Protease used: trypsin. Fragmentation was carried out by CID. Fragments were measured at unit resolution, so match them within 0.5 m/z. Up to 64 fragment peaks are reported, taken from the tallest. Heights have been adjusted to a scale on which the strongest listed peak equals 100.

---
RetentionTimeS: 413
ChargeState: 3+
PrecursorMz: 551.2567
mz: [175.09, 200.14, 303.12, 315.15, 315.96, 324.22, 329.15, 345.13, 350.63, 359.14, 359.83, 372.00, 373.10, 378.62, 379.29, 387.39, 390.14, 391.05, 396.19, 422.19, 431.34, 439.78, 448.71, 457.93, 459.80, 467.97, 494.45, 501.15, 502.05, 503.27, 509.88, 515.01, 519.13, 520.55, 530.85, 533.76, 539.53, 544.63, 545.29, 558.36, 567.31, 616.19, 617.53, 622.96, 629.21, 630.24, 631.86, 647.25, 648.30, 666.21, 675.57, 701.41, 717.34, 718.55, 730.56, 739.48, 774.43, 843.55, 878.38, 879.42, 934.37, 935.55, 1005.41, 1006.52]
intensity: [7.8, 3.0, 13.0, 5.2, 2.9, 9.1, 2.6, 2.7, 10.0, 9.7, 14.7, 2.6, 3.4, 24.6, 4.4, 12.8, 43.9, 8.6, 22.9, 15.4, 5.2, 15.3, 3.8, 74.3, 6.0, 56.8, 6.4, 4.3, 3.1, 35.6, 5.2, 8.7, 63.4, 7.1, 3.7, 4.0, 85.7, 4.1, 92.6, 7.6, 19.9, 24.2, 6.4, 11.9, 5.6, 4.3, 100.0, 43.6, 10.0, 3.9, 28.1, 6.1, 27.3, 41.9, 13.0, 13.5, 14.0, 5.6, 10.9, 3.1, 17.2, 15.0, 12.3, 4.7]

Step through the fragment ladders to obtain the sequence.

The neutral mass is 1650.748 Da for the 3+ precursor at m/z 551.2567.

y ladder as read from the C-terminus, with water plus a proton (19.018) as the base:
y1 175.09: +156.07 = R
y2 303.12: +128.03 = Q
y3 390.14: +87.02 = S
y4 519.13: +128.99 = E
y5 647.25: +128.12 = Q
y6 718.55: +71.30 = A
y7 878.38: +159.83 = C(+57.02)
Delta mass, final y ion to intact peptide (MH+): 773.38 = residues not identified by this step

b series from the N-terminal end, starting value H+ (1.007):
b(n) 616.19: +615.18 = residues not identified by this step
b(n) 717.34: +101.15 = T
b(n) 774.43: +57.09 = G
b(n) 934.37: +159.94 = C(+57.02)
b(n) 1005.41: +71.04 = A

Putting the steps together: {615.18}TGC[Carbamidomethyl]AQESQR. This is not a full sequence.

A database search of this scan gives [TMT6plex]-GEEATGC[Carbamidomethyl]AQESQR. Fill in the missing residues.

The gap of 615.18 is [TMT6plex]-GEEA, calculated 615.307.
Whole peptide: calculated 1650.747 Da, measured 1650.748.

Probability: 99%
Fragment annotation: 631.86 b10++, 519.13 y4, 467.97 b7++ or y8++, 390.14 y3, 647.25 y5, 718.55 y6, 503.27 b8++, 675.57 b11++, 717.34 b5, 378.62 b6-H2O++, 616.19 b4, 567.31 b9++, 934.37 b7, 439.78 y7++, 359.83 y6++, 774.43 b6, 739.48 b12++, 303.12 y2, 730.56 b12-H2O++, 1005.41 b8, 622.96 b10-H2O++, 878.38 y7, 648.30 y5 isotope, 324.22 y5++, 391.05 y3 isotope, 175.09 y1, 558.36 b9-H2O++, 629.21 y5-H2O, 1006.52 b8 isotope, 501.15 y4-H2O, 666.21 b11-H2O++, 373.10 y3-NH3, 879.42 y7 isotope